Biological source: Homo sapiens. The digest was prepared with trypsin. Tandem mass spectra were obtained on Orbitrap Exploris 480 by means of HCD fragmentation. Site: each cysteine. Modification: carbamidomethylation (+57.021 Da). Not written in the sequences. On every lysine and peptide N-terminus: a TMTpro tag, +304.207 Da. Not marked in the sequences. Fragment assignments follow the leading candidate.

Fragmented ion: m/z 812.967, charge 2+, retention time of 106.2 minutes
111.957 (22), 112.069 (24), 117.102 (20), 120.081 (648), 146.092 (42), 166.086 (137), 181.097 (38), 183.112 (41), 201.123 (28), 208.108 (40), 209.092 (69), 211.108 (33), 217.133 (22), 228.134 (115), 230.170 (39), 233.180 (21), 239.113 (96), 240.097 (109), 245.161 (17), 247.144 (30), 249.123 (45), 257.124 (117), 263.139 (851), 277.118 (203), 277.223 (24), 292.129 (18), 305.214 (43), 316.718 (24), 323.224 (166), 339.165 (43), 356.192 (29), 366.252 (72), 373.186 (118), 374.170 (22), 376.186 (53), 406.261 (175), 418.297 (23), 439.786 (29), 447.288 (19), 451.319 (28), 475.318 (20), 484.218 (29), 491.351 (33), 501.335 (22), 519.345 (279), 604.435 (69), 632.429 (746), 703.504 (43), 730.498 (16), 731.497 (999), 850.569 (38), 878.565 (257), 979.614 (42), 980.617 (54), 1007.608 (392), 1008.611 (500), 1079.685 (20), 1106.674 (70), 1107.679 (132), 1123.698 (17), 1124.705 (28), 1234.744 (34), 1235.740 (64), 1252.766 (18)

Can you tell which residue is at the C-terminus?
F (phenylalanine).

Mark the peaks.
120.081,immonium F
166.086,y1+
228.134,internal VQ
247.144,internal VF
249.123,internal FE-CO
257.124,internal QQ
263.139,y2+
277.118,internal FE
305.214,whole tag
356.192,internal VQQ
373.186,y3-H2O+
374.170,y3-NH3+
376.186,internal VFE
406.261,b1+
491.351,a2+
501.335,b2-H2O+
519.345,b2+
604.435,a3+
632.429,b3+
703.504,a4+
731.497,b4+
850.569,a5+
878.565,b5+
979.614,a6+
1007.608,b6+
1106.674,b7+
1234.744,b8+

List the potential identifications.
TLLVFEVQQPF, very strong

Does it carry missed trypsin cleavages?
None present.

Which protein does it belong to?
Plasma protease C1 inhibitor (SERPING1, P05155), residues 467 to 477.